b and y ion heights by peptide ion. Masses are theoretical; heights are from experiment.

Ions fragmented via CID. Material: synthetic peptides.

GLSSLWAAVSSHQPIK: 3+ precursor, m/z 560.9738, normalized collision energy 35
(755.904 1.00) "y14(2+)"
(612.330 0.24) "y11(2+)"
(712.388 0.11) "y13(2+)"
(668.872 0.08) "y12(2+)"
(519.291 0.03) "y10(2+)"
(171.113 0.02) "b2"
(458.261 0.02) "b5"
(448.253 0.01) "y8(2+)"
(398.719 0.01) "y7(2+)"
(258.145 0.01) "b3"
(796.431 0.01) "y7"
(483.772 0.01) "y9(2+)"
(709.399 0.01) "y6"
(357.250 0.01) "y3"
(644.340 0.01) "b6"
(485.308 0.01) "y4"
(622.367 0.01) "y5"
(355.203 0.01) "y6(2+)"
(345.177 0.01) "b4"
(715.377 0.01) "b7"
(767.904 0.01) "b15(2+)"
(895.500 0.01) "y8"
(711.362 0.01) "b14(2+)"
(786.414 0.01) "b8"
(885.483 0.01) "b9"
(311.687 0.01) "y5(2+)"
(598.807 0.01) "b12(2+)"
(243.158 0.01) "y4(2+)"
(812.446 0.01) "y15(2+)"
(966.537 0.01) "y9"
(972.515 0.01) "b10"
(179.128 0.01) "y3(2+)"
(260.197 0.01) "y2"
(1037.574 0.01) "y10"
(1059.547 0.01) "b11"
(1223.653 0.01) "y11"
(1324.664 0.01) "b13"
(1196.606 0.01) "b12"

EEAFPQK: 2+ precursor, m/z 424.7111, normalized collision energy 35
(372.224 1.00) "y3"
(519.293 0.07) "y4"
(590.330 0.05) "y5"
(147.113 0.01) "y1"
(259.092 0.01) "b2"
(295.668 0.01) "y5(2+)"
(275.171 0.01) "y2"
(702.309 0.01) "b6"
(477.198 0.01) "b4"
(719.372 0.01) "y6"
(360.190 0.01) "y6(2+)"
(260.150 0.01) "y4(2+)"
(574.251 0.01) "b5"
(330.130 0.01) "b3"

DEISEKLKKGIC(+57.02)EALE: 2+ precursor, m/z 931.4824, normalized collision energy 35
(857.956 1.00) "b15(2+)"
(801.414 0.34) "b14(2+)"
(873.969 0.28) "y15(2+)"
(809.448 0.19) "y14(2+)"
(815.415 0.18) "b7"
(765.895 0.17) "b13(2+)"
(919.455 0.13) "y8"
(752.906 0.07) "y13(2+)"
(791.360 0.06) "y7"
(702.330 0.04) "b6"
(701.374 0.04) "b12(2+)"
(621.255 0.04) "y5"
(621.359 0.04) "b11(2+)"
(358.161 0.03) "b3"
(574.235 0.03) "b5"
(709.390 0.03) "y12(2+)"
(445.193 0.02) "b4"
(734.339 0.02) "y6"
(461.224 0.01) "y4"
(460.231 0.01) "y8(2+)"
(472.258 0.01) "b8(2+)"
(332.182 0.01) "y3"
(524.279 0.01) "y9(2+)"
(580.821 0.01) "y10(2+)"
(536.306 0.01) "b9(2+)"
(261.145 0.01) "y2"

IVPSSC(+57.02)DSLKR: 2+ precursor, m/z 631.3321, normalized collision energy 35
(525.256 1.00) "y9(2+)"
(1049.504 0.10) "y9"
(574.790 0.02) "y10(2+)"
(503.330 0.01) "y4"
(865.420 0.01) "y7"
(433.213 0.01) "y7(2+)"
(213.160 0.01) "b2"
(952.452 0.01) "y8"
(476.729 0.01) "y8(2+)"
(778.388 0.01) "y6"
(618.357 0.01) "y5"
(759.334 0.01) "b7"
(1087.545 0.01) "b10"
(303.214 0.01) "y2"
(959.450 0.01) "b9"
(416.298 0.01) "y3"
(484.277 0.01) "b5"
(846.366 0.01) "b8"
(397.245 0.01) "b4"
(544.276 0.01) "b10(2+)"
(310.213 0.01) "b3"
(644.307 0.01) "b6"
(389.697 0.01) "y6(2+)"
(1148.573 0.01) "y10"

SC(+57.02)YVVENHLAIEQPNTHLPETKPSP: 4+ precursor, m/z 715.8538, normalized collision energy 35
(817.427 1.00) "y22(3+)"
(844.436 0.32) "y15(2+)"
(659.344 0.32) "y12(2+)"
(879.955 0.24) "y16(2+)"
(787.894 0.21) "y14(2+)"
(755.393 0.15) "y7"
(411.133 0.15) "b3"
(248.070 0.13) "b2"
(587.271 0.11) "b10(2+)"
(510.202 0.10) "b4"
(643.814 0.08) "b11(2+)"
(772.364 0.08) "b13(2+)"
(811.722 0.07) "b21(3+)"
(529.298 0.06) "y5"
(563.293 0.06) "y15(3+)"
(1173.536 0.05) "b10"
(723.373 0.05) "y13(2+)"
(609.270 0.05) "b5"
(495.211 0.05) "b8(2+)"
(670.353 0.05) "y18(3+)"
(482.584 0.04) "y13(3+)"
(708.335 0.04) "b12(2+)"
(708.367 0.04) "y19(3+)"
(551.753 0.04) "b9(2+)"
(702.674 0.03) "b18(3+)"
(610.817 0.03) "y11(2+)"
(658.341 0.03) "y6"
(300.155 0.03) "y3"
(868.477 0.03) "y8"
(1005.536 0.03) "y9"
(1005.026 0.02) "y18(2+)"
(1286.620 0.02) "b11"
(439.898 0.02) "y12(3+)"
(1176.103 0.02) "y21(2+)"
(925.125 0.02) "y24(3+)"
(1053.507 0.02) "b18(2+)"
(378.200 0.01) "y7(2+)"
(1062.048 0.01) "y19(2+)"
(989.415 0.01) "b8"
(428.250 0.01) "y4"
(553.796 0.01) "y10(2+)"
(738.313 0.01) "b6"
(525.599 0.01) "y14(3+)"
(877.912 0.01) "b15(2+)"
(915.782 0.01) "b24(3+)"
(624.667 0.01) "y17(3+)"
(1415.662 0.01) "b12"
(1317.680 0.01) "y12"
(928.436 0.01) "b16(2+)"
(434.742 0.01) "y8(2+)"
(503.272 0.01) "y9(2+)"
(852.356 0.01) "b7"
(1543.721 0.01) "b13"
(1102.499 0.01) "b9"
(886.771 0.01) "b23(3+)"
(854.420 0.01) "b22(3+)"
(1106.584 0.01) "y10"
(1166.555 0.01) "b20(2+)"
(735.025 0.01) "b19(3+)"
(369.533 0.01) "y10(3+)"
(335.850 0.01) "y9(3+)"
(1220.627 0.01) "y11"
(1445.738 0.01) "y13"
(1329.653 0.01) "b23(2+)"
(1281.126 0.01) "b22(2+)"
(407.547 0.01) "y11(3+)"
(203.103 0.01) "y2"

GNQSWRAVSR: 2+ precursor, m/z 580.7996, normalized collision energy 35
(432.257 1.00) "y4"
(986.480 0.90) "b9"
(899.448 0.83) "b8"
(729.343 0.46) "b6"
(262.151 0.44) "y2"
(175.119 0.33) "y1"
(495.267 0.31) "y8(2+)"
(361.219 0.29) "y3"
(431.238 0.26) "y7(2+)"
(552.289 0.25) "y9(2+)"
(800.380 0.25) "b7"
(387.722 0.21) "y6(2+)"
(300.130 0.16) "b3"
(588.358 0.12) "y5"
(493.744 0.11) "b9(2+)"
(861.469 0.08) "y7"
(450.228 0.08) "b8(2+)"
(774.437 0.07) "y6"
(172.072 0.06) "b2"
(294.682 0.04) "y5(2+)"
(365.175 0.02) "b6(2+)"
(989.528 0.01) "y8"

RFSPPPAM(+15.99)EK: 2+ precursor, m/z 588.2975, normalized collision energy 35
(753.404 1.00) "b7"
(391.209 0.85) "b3"
(785.386 0.81) "y7"
(900.440 0.65) "b8"
(1029.482 0.60) "b9"
(423.191 0.27) "y3"
(276.155 0.26) "y2"
(688.333 0.24) "y6"
(1019.487 0.21) "y9"
(450.723 0.18) "b8(2+)"
(304.177 0.18) "b2"
(377.206 0.16) "b7(2+)"
(872.418 0.12) "y8"
(488.262 0.11) "b4"
(682.367 0.10) "b6"
(515.245 0.10) "b9(2+)"
(341.687 0.09) "b6(2+)"
(293.161 0.09) "b5(2+)"
(494.228 0.06) "y4"
(510.247 0.05) "y9(2+)"
(393.197 0.03) "y7(2+)"
(436.713 0.02) "y8(2+)"
(591.281 0.01) "y5"
(585.314 0.01) "b5"
(296.144 0.01) "y5(2+)"

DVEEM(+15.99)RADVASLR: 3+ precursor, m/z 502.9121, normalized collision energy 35
(646.817 1.00) "y11(2+)"
(446.272 0.23) "y4"
(481.698 0.19) "b8(2+)"
(582.296 0.18) "y10(2+)"
(215.103 0.11) "b2"
(531.232 0.10) "b9(2+)"
(375.235 0.09) "y3"
(660.367 0.08) "y6"
(424.184 0.07) "b7(2+)"
(566.751 0.07) "b10(2+)"
(517.774 0.06) "y9(2+)"
(545.341 0.06) "y5"
(444.257 0.05) "y8(2+)"
(473.188 0.05) "b4"
(175.119 0.04) "y1"
(731.405 0.03) "y7"
(344.145 0.03) "b3"
(666.809 0.03) "b12(2+)"
(620.223 0.02) "b5"
(696.351 0.02) "y12(2+)"
(776.324 0.02) "b6"
(273.174 0.02) "y5(2+)"
(962.388 0.01) "b8"
(188.121 0.01) "y3(2+)"
(288.203 0.01) "y2"
(610.267 0.01) "b11(2+)"
(847.361 0.01) "b7"
(366.206 0.01) "y7(2+)"
(223.640 0.01) "y4(2+)"
(1061.457 0.01) "b9"
(1163.584 0.01) "y10"
(1034.541 0.01) "y9"

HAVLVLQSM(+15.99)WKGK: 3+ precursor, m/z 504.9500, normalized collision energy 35
(520.324 1.00) "b5"
(652.873 0.73) "y11(2+)"
(688.392 0.73) "y12(2+)"
(752.376 0.63) "y6"
(633.408 0.46) "b6"
(421.256 0.29) "b4"
(880.435 0.23) "y7"
(603.339 0.19) "y10(2+)"
(317.208 0.19) "b6(2+)"
(665.344 0.18) "y5"
(518.309 0.18) "y4"
(497.263 0.17) "y8(2+)"
(209.103 0.16) "b2"
(376.692 0.15) "y6(2+)"
(683.869 0.14) "b12(2+)"
(761.467 0.12) "b7"
(424.753 0.12) "b8(2+)"
(204.134 0.11) "y2"
(440.721 0.10) "y7(2+)"
(655.358 0.09) "b11(2+)"
(308.172 0.09) "b3"
(546.797 0.07) "y9(2+)"
(332.229 0.06) "y3"
(381.237 0.05) "b7(2+)"
(333.176 0.05) "y5(2+)"
(993.519 0.04) "y8"
(995.534 0.04) "b9"
(1181.614 0.03) "b10"
(591.310 0.03) "b10(2+)"
(848.499 0.02) "b8"
(147.113 0.01) "y1"
(1092.587 0.01) "y9"
(211.132 0.01) "b4(2+)"
(1205.671 0.01) "y10"